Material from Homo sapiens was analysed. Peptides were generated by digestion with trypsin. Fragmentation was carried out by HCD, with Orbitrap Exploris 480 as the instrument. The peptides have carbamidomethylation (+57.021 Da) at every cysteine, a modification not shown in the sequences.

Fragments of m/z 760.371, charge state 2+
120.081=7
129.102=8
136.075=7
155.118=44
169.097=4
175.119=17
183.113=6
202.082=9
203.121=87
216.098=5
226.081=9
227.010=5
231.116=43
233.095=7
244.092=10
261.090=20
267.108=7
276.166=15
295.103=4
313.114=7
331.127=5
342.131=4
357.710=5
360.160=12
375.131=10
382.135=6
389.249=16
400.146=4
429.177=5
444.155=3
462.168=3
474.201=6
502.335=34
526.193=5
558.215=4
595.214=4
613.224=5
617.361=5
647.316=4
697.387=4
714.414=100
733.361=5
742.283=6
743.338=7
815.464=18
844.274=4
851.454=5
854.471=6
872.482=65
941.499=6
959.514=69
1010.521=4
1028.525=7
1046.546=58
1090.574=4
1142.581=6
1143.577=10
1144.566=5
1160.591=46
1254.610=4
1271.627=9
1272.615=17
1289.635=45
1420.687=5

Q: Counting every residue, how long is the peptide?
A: 14 residues long.

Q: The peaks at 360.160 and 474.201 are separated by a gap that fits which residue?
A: For a gap of 114.041, the match is asparagine (N), with residue mass 114.043.

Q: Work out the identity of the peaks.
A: y(1) = 175.119, y(2) = 276.166, y(3) = 389.249, y(4) = 502.335, y(5) = 617.361, y(6) = 714.414, y(7) = 815.464, y(8) = 872.482, y(9) = 959.514, y(10) = 1046.546, y(11) = 1160.591, y(12) = 1289.635, b(2) = 231.116, b(3) = 360.160, b(4) = 474.201, y(6)-NH3 = 697.387, y(8)-H2O = 854.471, y(9)-H2O = 941.499, y(11)-H2O = 1142.581, y(12)-H2O = 1271.627, y(12)-NH3 = 1272.615, a(2) = 203.121, int. NS = 202.082, int. EN-CO = 216.098, int. EN-H2O = 226.081, int. ME-CO = 233.095, int. EN = 244.092, int. ME = 261.090, int. ENS-H2O = 313.114, int. ENS = 331.127, int. MEN = 375.131, int. MENS = 462.168

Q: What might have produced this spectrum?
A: VMENSSGTPDILTR - 0.90

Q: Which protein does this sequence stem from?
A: Aurora kinase B (AURKB, Q96GD4), residues 57 to 70.